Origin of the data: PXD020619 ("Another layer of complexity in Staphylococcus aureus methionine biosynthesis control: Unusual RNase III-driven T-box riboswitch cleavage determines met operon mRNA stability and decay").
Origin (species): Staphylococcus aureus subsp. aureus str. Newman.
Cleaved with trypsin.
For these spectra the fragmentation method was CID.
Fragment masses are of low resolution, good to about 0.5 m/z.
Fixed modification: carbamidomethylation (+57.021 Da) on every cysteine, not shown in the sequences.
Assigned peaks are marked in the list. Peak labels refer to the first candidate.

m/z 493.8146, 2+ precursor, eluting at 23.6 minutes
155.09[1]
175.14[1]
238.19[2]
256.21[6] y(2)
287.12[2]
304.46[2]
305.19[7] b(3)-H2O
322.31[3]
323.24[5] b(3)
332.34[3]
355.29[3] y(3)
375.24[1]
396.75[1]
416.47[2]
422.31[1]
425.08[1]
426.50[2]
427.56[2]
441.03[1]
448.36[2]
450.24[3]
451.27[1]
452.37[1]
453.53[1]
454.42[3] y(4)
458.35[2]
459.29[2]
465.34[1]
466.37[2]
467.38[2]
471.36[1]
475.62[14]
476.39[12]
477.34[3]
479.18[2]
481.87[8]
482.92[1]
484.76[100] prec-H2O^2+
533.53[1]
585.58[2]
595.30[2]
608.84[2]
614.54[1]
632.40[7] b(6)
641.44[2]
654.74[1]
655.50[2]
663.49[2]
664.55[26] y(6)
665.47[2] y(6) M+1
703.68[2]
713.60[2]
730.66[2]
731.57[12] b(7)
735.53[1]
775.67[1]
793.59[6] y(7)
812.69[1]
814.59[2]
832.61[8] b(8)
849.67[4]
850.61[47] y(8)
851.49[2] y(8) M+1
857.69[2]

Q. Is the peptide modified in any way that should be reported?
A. Yes, the following: a heavy SILAC label on K1 and a heavy SILAC label on K9.

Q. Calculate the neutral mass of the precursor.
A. The m/z less the proton mass (1.00728), all multiplied by 2, is 985.615 Da.

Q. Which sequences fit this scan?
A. K[Label:13C(6)15N(2)]GEPIVVTK[Label:13C(6)15N(2)]
Reliability: 99%
Runners-up: n/a

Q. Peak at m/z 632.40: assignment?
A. The peak at m/z 632.40 is the ion b(6), which here means the first 6 residues (KGEPIV), charge 1+.

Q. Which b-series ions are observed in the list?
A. b3, b6, b7 and b8.